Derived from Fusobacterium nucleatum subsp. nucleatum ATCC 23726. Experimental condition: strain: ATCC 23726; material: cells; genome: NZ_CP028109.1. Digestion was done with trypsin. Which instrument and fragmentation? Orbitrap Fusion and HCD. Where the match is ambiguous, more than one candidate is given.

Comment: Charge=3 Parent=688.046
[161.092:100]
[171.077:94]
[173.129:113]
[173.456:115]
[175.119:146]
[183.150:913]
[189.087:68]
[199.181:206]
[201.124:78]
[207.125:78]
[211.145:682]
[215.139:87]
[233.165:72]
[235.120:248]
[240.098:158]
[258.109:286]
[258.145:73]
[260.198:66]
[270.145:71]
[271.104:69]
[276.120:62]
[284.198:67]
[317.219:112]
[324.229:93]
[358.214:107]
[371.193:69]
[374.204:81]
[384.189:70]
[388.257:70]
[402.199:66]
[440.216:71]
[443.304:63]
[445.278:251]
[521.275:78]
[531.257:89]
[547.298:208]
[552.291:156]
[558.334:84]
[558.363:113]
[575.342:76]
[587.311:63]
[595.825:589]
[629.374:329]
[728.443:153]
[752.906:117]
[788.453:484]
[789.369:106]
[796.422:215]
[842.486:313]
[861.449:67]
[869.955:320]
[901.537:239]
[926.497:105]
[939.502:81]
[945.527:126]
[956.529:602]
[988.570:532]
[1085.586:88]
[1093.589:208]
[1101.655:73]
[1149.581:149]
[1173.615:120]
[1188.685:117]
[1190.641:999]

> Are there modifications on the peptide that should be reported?
No, there is none to report.

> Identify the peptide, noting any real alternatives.
LPIFSGSGLPHNNVAAQIAR 99%

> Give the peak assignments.
175.119 -> y1 | 183.150 -> a2 | 207.125 -> int PH-CO | 211.145 -> b2 | 235.120 -> int PH | 258.145 -> int SGL | 324.229 -> b3 | 358.214 -> int PIF | 547.298 -> y10^2 | 558.334 -> b5 | 587.311 -> y11-NH3^2 | 595.825 -> y11^2 | 629.374 -> y6 | 728.443 -> y7 | 752.906 -> b15^2 | 796.422 -> y16^2 | 842.486 -> y8 | 861.449 -> y17-NH3^2 | 869.955 -> y17^2 | 926.497 -> y18^2 | 939.502 -> y9-NH3 | 956.529 -> y9 | 1093.589 -> y10 | 1173.615 -> y11-NH3 | 1190.641 -> y11
Another precursor seems to contribute: ILGM(ox)GDVVSLVEK [z=2] - 284.198 -> b3 | 575.342 -> y5 | 945.527 -> y9 | 1149.581 -> y11